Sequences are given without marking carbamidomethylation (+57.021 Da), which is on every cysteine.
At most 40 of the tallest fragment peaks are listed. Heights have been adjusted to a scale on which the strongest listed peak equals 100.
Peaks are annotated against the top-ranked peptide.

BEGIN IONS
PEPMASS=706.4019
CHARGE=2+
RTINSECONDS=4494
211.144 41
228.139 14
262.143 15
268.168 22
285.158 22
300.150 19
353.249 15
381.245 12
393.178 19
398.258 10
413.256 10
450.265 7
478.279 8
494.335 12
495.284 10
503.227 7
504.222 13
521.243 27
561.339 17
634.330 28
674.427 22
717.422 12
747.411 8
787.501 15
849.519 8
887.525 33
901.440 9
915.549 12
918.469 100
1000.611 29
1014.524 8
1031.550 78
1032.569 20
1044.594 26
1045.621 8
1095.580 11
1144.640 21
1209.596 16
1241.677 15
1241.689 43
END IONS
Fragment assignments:
y2: 262.143
y3: 393.178
y4: 521.243
y5: 634.330
y6: 747.411
y8: 918.469
y9: 1031.550
y10: 1144.640
y11: 1241.689
b3: 268.168
b4: 381.245
b5: 494.335
y4-H2O: 503.227
y4-NH3: 504.222
y8-NH3: 901.440
y9-NH3: 1014.524
internal-LP: 211.144
internal-IGN: 285.158
Hits:
#1 GLPLIGNLLQMDK | 0.99
Modifications: none
Monoisotopic mass: 1410.7905 Da
Mass error: -0.9 ppm
Backbone bonds with an ion: 9 of 12
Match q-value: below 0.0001
Observed mass: 1410.789 Da

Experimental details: The sample was taken from Oncorhynchus mykiss. Recorded for this sample: material: posterior intestinal mucosa; treatment: Yersinia ruckeri biotype 2 (A7959-11) bath exposure; time: 3 days post exposure; extract: FASP tryptic digest. Proteins were cut into peptides with trypsin. The instrument in this experiment was TripleTOF 5600.